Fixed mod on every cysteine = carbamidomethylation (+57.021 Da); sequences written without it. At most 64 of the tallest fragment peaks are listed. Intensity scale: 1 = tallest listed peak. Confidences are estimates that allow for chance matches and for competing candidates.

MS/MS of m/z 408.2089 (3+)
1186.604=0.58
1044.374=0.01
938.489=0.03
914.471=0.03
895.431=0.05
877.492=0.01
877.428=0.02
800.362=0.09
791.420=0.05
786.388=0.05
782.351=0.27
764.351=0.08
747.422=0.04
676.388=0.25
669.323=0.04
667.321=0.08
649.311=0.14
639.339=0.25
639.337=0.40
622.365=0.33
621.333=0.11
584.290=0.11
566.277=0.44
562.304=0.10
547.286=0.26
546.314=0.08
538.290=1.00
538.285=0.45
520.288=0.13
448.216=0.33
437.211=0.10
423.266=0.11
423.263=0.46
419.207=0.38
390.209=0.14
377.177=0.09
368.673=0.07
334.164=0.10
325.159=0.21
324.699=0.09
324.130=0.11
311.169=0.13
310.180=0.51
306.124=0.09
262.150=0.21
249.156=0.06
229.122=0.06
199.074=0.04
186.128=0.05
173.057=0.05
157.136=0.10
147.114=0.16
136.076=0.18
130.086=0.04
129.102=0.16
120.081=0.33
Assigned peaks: 147.114 = y(1) +K, 310.180 = y(2) +Y, 423.263 = y(3) +L, 538.285 = y(4) +D, 639.337 = y(5) +T, 786.388 = y(6) +F, 547.286 = y(9)(2+) +GHI, 324.130 = b(3) +EGH, 437.211 = b(4) +I, 584.290 = b(5) +F, 800.362 = b(7) +TD, 129.102 = y(1)-18, 130.086 = y(1)-17, 621.333 = y(5)-18, 311.169 = y(5)-18(2+), 306.124 = b(3)-18, 419.207 = b(4)-18, 566.277 = b(5)-18, 667.321 = b(6)-18, 334.164 = b(6)-18(2+), 782.351 = b(7)-18, 895.431 = b(8)-18, 448.216 = b(8)-18(2+), 120.081 = imm. F, 136.076 = imm. Y
Proposed peptides:
1. EGHIFTDLYK (confidence 99%)
Precursor mass error: +1.5 ppm; Share of listed intensity explained: 55%

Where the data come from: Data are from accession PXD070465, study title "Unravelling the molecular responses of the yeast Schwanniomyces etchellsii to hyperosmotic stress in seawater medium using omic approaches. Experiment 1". Conditions of this sample: organism: Schwanniomyces etchellsii; strain: CECT 11406; material: yeast cells. Digestion protease: trypsin. MS used: TripleTOF 6600+.